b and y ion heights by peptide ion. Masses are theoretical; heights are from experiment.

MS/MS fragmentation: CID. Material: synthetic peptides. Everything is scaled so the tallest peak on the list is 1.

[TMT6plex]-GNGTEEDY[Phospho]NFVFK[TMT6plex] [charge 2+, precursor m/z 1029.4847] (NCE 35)
376.276: 0.86 [y1]
401.235: 0.10 [b2]
458.256: 0.12 [b3]
523.344: 0.63 [y2]
559.304: 0.16 [b4]
563.780: 0.01 [y6(2+)]
621.294: 0.02 [y7(2+)]
622.413: 0.14 [y3]
685.815: 0.03 [y8(2+)]
688.346: 0.28 [b5]
750.336: 0.06 [y9(2+)]
769.481: 0.17 [y4]
800.860: 0.12 [y10(2+)]
817.389: 0.24 [b6]
829.371: 0.06 [y11(2+)]
883.524: 0.24 [y5]
886.393: 0.07 [y12(2+)]
932.416: 1.00 [b7]
1126.554: 0.62 [y6]
1175.446: 0.09 [b8]
1241.581: 0.24 [y7]
1289.488: 0.08 [b9]
1370.623: 0.06 [y8]
1436.557: 0.12 [b10]
1499.666: 0.08 [y9]
1535.625: 0.26 [b11]
1600.713: 0.04 [y10]
1657.735: 0.08 [y11]
1682.694: 0.19 [b12]

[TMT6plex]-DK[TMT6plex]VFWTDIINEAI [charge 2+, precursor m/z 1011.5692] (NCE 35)
345.197: 0.03 [b1]
446.225: 0.05 [y4]
559.309: 0.03 [y5]
618.363: 0.06 [b6(2+)]
672.393: 0.07 [y6]
675.877: 0.60 [b7(2+)]
702.455: 0.02 [b2]
732.419: 0.26 [b8(2+)]
787.420: 0.01 [y7]
788.961: 0.38 [b9(2+)]
801.523: 0.05 [b3]
839.474: 0.03 [y12(2+)]
845.982: 0.43 [b10(2+)]
888.467: 0.05 [y8]
910.503: 1.00 [b11(2+)]
946.022: 0.90 [b12(2+)]
948.592: 0.10 [b4]
1134.671: 0.05 [b5]
1235.719: 0.02 [b6]
1350.746: 0.09 [b7]
1463.830: 0.08 [b8]
1576.914: 0.06 [b9]
1677.941: 0.02 [y12]
1690.957: 0.01 [b10]

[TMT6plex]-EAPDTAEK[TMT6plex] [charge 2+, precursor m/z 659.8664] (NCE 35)
359.213: 0.27 [b1]
376.276: 0.30 [y1]
430.250: 0.33 [b2]
505.318: 0.10 [y2]
527.303: 0.03 [b3]
576.355: 0.13 [y3]
642.330: 1.00 [b4]
677.403: 0.40 [y4]
743.377: 0.07 [b5]
792.430: 0.03 [y5]
814.414: 0.07 [b6]
889.483: 0.47 [y6]
943.457: 0.20 [b7]
960.520: 0.27 [y7]

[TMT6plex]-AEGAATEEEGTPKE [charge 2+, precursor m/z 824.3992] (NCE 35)
276.155: 0.08 [y2]
301.207: 0.04 [b1]
373.208: 0.49 [y3]
430.250: 0.16 [b2]
474.256: 0.06 [y4]
487.271: 0.07 [b3]
510.230: 0.01 [y9(2+)]
531.277: 0.12 [y5]
558.308: 0.12 [b4]
581.267: 0.02 [y11(2+)]
629.346: 0.22 [b5]
660.320: 0.12 [y6]
730.393: 0.18 [b6]
750.873: 0.38 [b13(2+)]
789.362: 0.28 [y7]
859.436: 0.22 [b7]
988.478: 0.29 [b8]
1019.453: 0.08 [y9]
1090.490: 0.09 [y10]
1117.521: 0.40 [b9]
1161.527: 0.03 [y11]
1174.542: 0.17 [b10]
1218.548: 0.09 [y12]
1275.590: 1.00 [b11]
1347.591: 0.02 [y13]

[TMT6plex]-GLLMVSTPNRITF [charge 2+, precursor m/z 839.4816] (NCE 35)
287.192: 0.15 [b1]
400.276: 0.38 [b2]
424.735: 0.02 [y7(2+)]
513.360: 0.71 [b3]
517.785: 0.05 [y9(2+)]
536.319: 0.09 [y4]
583.305: 0.02 [y10(2+)]
644.400: 0.99 [b4]
650.362: 1.00 [y5]
696.389: 0.05 [y12(2+)]
706.418: 0.37 [b11(2+)]
743.469: 0.96 [b5]
747.415: 0.70 [y6]
756.942: 0.69 [b12(2+)]
848.462: 0.21 [y7]
931.548: 0.63 [b7]
935.495: 0.66 [y8]
1028.601: 0.04 [b8]
1034.563: 0.56 [y9]
1142.644: 0.05 [b9]
1165.603: 0.55 [y10]
1278.688: 0.33 [y11]
1298.745: 0.02 [b10]
1391.771: 0.07 [y12]
1411.829: 0.02 [b11]

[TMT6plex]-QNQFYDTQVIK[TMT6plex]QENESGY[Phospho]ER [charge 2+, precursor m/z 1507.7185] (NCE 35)
472.272: 0.02 [b2]
600.330: 0.04 [b3]
691.245: 0.07 [y5]
747.399: 0.09 [b4]
910.462: 0.09 [b5]
912.506: 0.02 [b11(2+)]
934.330: 0.09 [y7]
944.954: 0.01 [y13(2+)]
1025.489: 1.00 [b6]
1063.373: 0.04 [y8]
1126.537: 0.05 [b7]
1134.523: 0.03 [y16(2+)]
1162.600: 0.02 [b15(2+)]
1191.431: 0.02 [y9]
1206.116: 0.06 [b16(2+)]
1208.057: 0.03 [y17(2+)]
1234.627: 0.02 [b17(2+)]
1254.595: 0.12 [b8]
1272.086: 0.02 [y18(2+)]
1329.108: 0.05 [y19(2+)]
1353.664: 0.15 [b9]
1356.141: 0.02 [b18(2+)]
1420.663: 0.13 [b19(2+)]
1466.748: 0.22 [b10]
1548.689: 0.11 [y10]
1661.773: 0.08 [y11]
1760.842: 0.05 [y12]
1824.006: 0.12 [b11]
1952.064: 0.08 [b12]
1989.948: 0.38 [y14]

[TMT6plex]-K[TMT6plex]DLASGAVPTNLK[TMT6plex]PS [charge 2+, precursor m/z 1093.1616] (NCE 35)
560.361: 0.02 [y3]
587.428: 0.03 [b1]
673.445: 0.01 [y4]
702.455: 0.13 [b2]
756.943: 0.01 [b11(2+)]
787.488: 0.02 [y5]
813.485: 0.01 [b12(2+)]
815.539: 0.03 [b3]
886.576: 0.05 [b4]
973.608: 0.03 [b5]
985.588: 0.23 [y7]
992.114: 1.00 [b13(2+)]
1030.630: 0.03 [b6]
1040.640: 0.03 [b14(2+)]
1101.667: 0.11 [b7]
1200.735: 0.30 [b8]
1212.715: 0.02 [y10]
1299.747: 0.03 [y11]
1370.784: 0.02 [y12]
1483.868: 0.05 [y13]
1512.879: 0.02 [b11]
1598.895: 0.02 [y14]
1625.963: 0.05 [b12]

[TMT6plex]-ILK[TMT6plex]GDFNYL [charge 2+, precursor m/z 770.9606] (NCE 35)
343.254: 0.07 [b1]
435.812: 0.02 [b4(2+)]
456.338: 0.05 [b2]
493.326: 1.00 [b5(2+)]
543.295: 0.01 [y7(2+)]
566.860: 0.08 [b6(2+)]
599.837: 0.01 [y8(2+)]
623.882: 0.51 [b7(2+)]
671.304: 0.01 [y5]
705.413: 0.60 [b8(2+)]
728.325: 0.01 [y6]
813.596: 0.04 [b3]
985.645: 0.06 [b5]
1085.583: 0.06 [y7]
1132.713: 0.02 [b6]
1198.667: 0.11 [y8]
1246.756: 0.02 [b7]

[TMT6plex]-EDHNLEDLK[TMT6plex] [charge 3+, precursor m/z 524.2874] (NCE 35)
306.153: 0.17 [b3(2+)]
359.213: 0.04 [b1]
363.174: 0.09 [b4(2+)]
419.716: 0.48 [b5(2+)]
474.240: 0.15 [b2]
480.782: 0.02 [y6(2+)]
484.238: 0.52 [b6(2+)]
489.360: 0.63 [y2]
541.751: 0.80 [b7(2+)]
549.311: 0.02 [y7(2+)]
598.293: 0.13 [b8(2+)]
604.387: 1.00 [y3]
606.825: 0.07 [y8(2+)]
611.299: 0.39 [b3]
725.342: 0.09 [b4]
733.429: 0.91 [y4]
838.426: 0.02 [b5]
846.513: 0.22 [y5]

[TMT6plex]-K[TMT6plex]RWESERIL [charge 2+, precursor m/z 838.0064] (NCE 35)
373.706: 0.05 [y6(2+)]
401.287: 0.33 [y3]
529.829: 0.11 [b4(2+)]
530.330: 0.08 [y4]
573.345: 0.03 [b5(2+)]
587.428: 0.14 [b1]
617.362: 0.76 [y5]
637.867: 0.21 [b6(2+)]
715.917: 0.95 [b7(2+)]
743.529: 0.27 [b2]
746.404: 0.10 [y6]
772.459: 1.00 [b8(2+)]
929.609: 0.11 [b3]
932.484: 0.29 [y7]
1058.651: 0.67 [b4]
1088.585: 0.03 [y8]
1145.683: 0.05 [b5]
1274.726: 0.40 [b6]